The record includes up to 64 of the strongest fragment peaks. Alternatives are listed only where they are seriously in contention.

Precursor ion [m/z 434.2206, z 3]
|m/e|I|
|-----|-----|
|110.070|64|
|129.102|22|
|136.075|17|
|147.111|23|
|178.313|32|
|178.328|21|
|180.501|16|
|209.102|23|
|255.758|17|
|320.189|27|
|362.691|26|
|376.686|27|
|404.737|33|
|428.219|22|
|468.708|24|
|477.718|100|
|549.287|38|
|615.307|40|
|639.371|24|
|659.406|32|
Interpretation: SRIEEHSDLSK
Estimated probability: 0.90
Elemental formula: C53H89N17O21
Theoretical neutral mass: 1299.6419 Da
Error: -1.5 ppm
Share of listed intensity explained: 57%
Cleavages seen: 4 of 10
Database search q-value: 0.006
Protein's organism: Rhodotorula toruloides
Measured neutral mass: 1299.640 Da
Assignments: 147.111 y1 | 549.287 y5 | 615.307 b5 | 376.686 b6^2+ | 477.718 b8^2+ | 129.102 y1-18 | 468.708 b8-18^2+ | 428.219 parent-18^3+ | 110.070 H immonium

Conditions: Species in the dataset: Yarrowia lipolytica and Rhodotorula toruloides. Sample details: strain: IFO0880; material: cells; method: label-free data-dependent acquisition, Orbitrap Fusion Lumos. Proteolysis was carried out with trypsin. Fragmentation by HCD.